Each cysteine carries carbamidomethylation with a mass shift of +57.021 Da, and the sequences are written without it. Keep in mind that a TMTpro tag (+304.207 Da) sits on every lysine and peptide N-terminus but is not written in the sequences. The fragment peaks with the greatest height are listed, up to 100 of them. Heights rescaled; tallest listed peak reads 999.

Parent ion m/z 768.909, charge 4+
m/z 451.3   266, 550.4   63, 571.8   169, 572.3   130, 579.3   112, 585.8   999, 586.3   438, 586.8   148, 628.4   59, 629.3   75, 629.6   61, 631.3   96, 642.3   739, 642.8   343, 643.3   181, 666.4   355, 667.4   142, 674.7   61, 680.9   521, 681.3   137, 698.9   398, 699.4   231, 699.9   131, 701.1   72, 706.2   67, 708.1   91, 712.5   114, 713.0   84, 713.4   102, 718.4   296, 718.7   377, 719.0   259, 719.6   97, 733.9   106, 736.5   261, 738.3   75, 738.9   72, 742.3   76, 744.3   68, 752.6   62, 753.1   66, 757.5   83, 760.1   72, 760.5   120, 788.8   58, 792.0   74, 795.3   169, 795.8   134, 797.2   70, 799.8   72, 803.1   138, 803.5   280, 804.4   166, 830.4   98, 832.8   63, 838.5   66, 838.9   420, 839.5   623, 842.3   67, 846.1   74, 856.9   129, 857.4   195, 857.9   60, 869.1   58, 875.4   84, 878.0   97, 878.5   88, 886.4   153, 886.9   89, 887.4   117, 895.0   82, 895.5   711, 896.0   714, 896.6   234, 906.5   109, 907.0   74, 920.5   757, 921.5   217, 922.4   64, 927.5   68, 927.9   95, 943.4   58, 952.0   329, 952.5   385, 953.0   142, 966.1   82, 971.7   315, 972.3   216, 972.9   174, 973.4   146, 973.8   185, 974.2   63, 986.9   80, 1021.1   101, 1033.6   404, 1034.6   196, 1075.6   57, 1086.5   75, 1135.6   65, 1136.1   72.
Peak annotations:
y1	451.3
y2	579.3
y3	666.4
y4	803.5
y10^2	738.3
y11^2	795.3
y12^2	838.9
y13^2	895.5
y14^2	952.5
y16^3	718.7
b5	920.5
b6	1033.6
b7^2	585.8
b8^2	642.3
b9^2	698.9
b12^2	857.4
b13^2	906.5
b17^2	1135.6
y15^3 or y9^2	680.9
y3 isotope	667.4
y4 isotope	804.4
b5 isotope	921.5
b6 isotope	1034.6
Match: LQCVDLHIISNDVCAQVHSQK [99%]
Modified residues: only the fixed ones
Theoretical neutral mass: 3071.6142 Da
Matched intensity: 44%
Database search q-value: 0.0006
Measured neutral mass: 3071.607 Da

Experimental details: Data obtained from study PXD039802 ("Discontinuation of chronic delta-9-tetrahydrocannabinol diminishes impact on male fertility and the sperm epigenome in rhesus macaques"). Biological source: Macaca mulatta. The sample: run type: fraction series; material: seminal fluid; mixed conditions: pre-THC, moderate THC, heavy THC and post-discontinuation samples plus pooled reference. The digest was prepared with trypsin. Data acquired on Orbitrap Fusion. Fragment tolerance: 0.5 m/z.